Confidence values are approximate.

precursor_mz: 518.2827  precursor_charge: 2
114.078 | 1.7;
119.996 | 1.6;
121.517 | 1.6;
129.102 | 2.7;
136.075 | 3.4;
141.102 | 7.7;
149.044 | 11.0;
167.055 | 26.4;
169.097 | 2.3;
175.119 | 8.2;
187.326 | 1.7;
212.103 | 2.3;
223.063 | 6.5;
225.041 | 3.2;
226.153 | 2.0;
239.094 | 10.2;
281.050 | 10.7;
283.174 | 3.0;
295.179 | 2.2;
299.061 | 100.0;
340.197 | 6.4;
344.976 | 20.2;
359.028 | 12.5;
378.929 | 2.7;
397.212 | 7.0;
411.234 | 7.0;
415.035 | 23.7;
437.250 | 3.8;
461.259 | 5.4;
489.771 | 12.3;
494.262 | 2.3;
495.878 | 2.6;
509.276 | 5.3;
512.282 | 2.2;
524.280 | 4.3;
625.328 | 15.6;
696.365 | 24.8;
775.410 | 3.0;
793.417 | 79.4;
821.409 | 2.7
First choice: K[+114.0429]PATSYVR - 0.99
Mods: a diglycine remnant of ubiquitin on K1
Elemental formula: C45H74N14O14
Share of listed intensity explained: 38%
From protein: Large ribosomal subunit protein eL28 (RPL28, P46779)
Protein positions: 72-79
Precursor neutral mass: 1034.551 Da
Peak annotations:
793.42,y7
696.37,y6
625.33,y5
175.12,y1
397.21,y7²⁺
411.23,b3
340.20,b2
509.28,p-H2O²⁺
524.28,y4
437.25,y3
136.08,Y immonium
775.41,y7-H2O
512.28,b4

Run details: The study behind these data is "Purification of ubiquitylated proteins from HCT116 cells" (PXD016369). Taxonomy: Homo sapiens. Sample details: strain: HCT116; material: cells; health: colon carcinoma; treatment: untreated; dose: 0 M; time: 0 min; extract: di-Gly peptide enrichment of TUBE-captured ubiquitylated proteins. Protease for the digest: trypsin. The measurements were made on Q Exactive.